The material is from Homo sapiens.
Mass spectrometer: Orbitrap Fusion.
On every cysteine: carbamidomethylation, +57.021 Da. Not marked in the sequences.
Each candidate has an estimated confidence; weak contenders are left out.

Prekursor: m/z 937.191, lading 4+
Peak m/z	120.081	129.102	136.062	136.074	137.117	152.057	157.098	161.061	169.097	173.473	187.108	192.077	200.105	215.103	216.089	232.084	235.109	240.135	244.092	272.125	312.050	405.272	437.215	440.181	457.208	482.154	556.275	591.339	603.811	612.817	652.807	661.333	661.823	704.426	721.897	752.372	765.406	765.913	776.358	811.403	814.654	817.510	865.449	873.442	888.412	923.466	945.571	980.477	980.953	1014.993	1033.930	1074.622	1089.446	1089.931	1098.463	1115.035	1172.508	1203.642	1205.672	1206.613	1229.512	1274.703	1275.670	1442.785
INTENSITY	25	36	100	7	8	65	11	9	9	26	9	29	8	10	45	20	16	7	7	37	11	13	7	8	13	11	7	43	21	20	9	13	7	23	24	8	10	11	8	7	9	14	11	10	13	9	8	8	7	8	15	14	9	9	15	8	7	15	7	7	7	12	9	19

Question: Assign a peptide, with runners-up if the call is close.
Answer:
#1 VDGANVALK(+8)DSDQVAQS(ph)DGEESPAAEEQLLGEHIK(+8) [fairly confident, 85%]
#2 VDGANVALK(+8)DSDQVAQSDGEES(ph)PAAEEQLLGEHIK(+8) [doubtful, 10%]

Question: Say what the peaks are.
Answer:
137.117,y(1)-H2O
187.108,a(2)
215.103,b(2)
240.135,int. PAA
244.092,int. DGA
272.125,b(3)
405.272,y(3)
437.215,int. LGEH
440.181,b(5)-NH3
457.208,b(5)
556.275,b(6)
591.339,y(5)
652.807,b(13)-NH3++
661.333,b(13)++
704.426,y(6)
721.897,y(13)++
765.406,y(14)++
765.913,y(14)++ 13C
817.510,y(7)
945.571,y(8)
980.477,y(18)++
1014.993,y(19)-H3PO4++
1074.622,y(9)
1203.642,y(10)
1274.703,y(11)
1442.785,y(13)

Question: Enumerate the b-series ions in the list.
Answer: b2, b3, b5, b6 and b13.

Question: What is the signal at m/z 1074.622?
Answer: The peak at m/z 1074.622 is y(9): the last 9 residues (EQLLGEHIK), charge 1+.

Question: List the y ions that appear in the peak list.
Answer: y3, y5, y6, y7, y8, y9, y10, y11, y13, y14 and y18.